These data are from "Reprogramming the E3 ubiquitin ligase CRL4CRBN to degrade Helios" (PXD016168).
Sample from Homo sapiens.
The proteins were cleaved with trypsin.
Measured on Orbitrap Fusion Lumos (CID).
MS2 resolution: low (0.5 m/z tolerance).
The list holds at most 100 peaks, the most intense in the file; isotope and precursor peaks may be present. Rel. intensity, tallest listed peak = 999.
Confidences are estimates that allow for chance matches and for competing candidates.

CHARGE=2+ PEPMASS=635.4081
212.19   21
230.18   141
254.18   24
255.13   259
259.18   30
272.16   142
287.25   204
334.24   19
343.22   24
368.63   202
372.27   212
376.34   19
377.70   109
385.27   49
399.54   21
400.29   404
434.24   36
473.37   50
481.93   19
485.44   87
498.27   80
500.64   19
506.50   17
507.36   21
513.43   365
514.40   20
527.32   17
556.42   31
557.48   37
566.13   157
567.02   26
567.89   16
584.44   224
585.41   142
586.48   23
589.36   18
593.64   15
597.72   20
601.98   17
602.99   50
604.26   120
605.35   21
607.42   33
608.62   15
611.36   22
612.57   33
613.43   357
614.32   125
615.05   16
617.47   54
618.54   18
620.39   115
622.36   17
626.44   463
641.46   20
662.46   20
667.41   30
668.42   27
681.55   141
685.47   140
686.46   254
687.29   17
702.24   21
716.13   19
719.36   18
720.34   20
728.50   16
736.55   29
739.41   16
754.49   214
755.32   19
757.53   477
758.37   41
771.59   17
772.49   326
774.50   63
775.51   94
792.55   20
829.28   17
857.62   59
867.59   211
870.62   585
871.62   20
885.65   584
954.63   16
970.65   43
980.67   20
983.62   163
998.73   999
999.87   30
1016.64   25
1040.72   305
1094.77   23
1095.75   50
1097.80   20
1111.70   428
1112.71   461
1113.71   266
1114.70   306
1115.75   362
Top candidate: (tmt)-GLLATSLLPR [high]
Elemental formula: C55[13C]4H105N14[15N]O15; Monoisotopic mass: 1268.8019 Da; Explained intensity: 59%; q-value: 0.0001; Species: Homo sapiens; Observed mass: 1268.802 Da; Order taken from the database: none
Assignments: y2 = 272.16, y3 = 385.27, y4 = 498.27, y5 = 585.41, y6 = 686.46, y7 = 757.53, y8 = 870.62, y9 = 983.62, b1 = 287.25, b2 = 400.29, b3 = 513.43, b4 = 584.44, b5 = 685.47, b6 = 772.49, b7 = 885.65, b8 = 998.73, b9 = 1095.75, y2-H2O = 254.18, y2-NH3 = 255.13, b5-H2O = 667.41, b6-H2O = 754.49, b7-H2O = 867.59, b8-H2O = 980.67, a1 = 259.18, a2 = 372.27, a3 = 485.44, a4 = 556.42, a7 = 857.62, prec-H2O(2+) = 626.44, b3 isotope = 514.40, y5 isotope = 586.48, y6 isotope = 687.29, b6-H2O isotope = 755.32, y7 isotope = 758.37, y8 isotope = 871.62, b8 isotope = 999.87